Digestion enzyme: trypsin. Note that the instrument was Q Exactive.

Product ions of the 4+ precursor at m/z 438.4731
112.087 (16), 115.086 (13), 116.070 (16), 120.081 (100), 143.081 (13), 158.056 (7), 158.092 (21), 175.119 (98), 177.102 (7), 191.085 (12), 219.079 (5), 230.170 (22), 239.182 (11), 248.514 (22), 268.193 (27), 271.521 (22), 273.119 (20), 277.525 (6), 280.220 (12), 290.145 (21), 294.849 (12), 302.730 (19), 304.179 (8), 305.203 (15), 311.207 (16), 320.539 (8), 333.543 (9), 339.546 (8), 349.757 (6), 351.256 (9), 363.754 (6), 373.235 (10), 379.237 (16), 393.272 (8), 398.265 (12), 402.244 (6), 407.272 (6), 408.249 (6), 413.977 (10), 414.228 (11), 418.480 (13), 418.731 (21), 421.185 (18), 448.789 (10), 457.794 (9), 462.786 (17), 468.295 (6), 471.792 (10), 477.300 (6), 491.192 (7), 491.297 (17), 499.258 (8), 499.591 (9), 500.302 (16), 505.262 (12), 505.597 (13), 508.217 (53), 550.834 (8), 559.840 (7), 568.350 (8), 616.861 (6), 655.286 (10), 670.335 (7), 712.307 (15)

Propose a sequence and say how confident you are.
(tmt)-K(tmt)RS(ph)EGFSMDR [almost certain]

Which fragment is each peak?
112.09 imm. R-NH3, 120.08 imm. F, 158.09 y1-NH3, 175.12 y1, 191.09 internal SM-CO, 219.08 internal SM, 230.17 cleaved tag, 248.51 b2+++, 273.12 y2-NH3, 290.15 y2, 304.18 b3+++, 363.75 b2-NH3++, 413.98 prec-H3PO4++++, 414.23 prec-H3PO4++++ isotope, 421.19 y3, 491.19 y4-NH3, 508.22 y4, 616.86 b7-H3PO4++, 655.29 y5, 712.31 y6

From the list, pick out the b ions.
b2 and b3.

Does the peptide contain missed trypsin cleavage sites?
The number of missed sites is 2: after K1 and R2.

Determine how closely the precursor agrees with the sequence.
Against the calculated m/z of 438.4733, the error is -0.3 ppm.

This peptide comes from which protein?
Hepatoma-derived growth factor-related protein 2 (HDGFL2, Q7Z4V5), residues 452 to 461.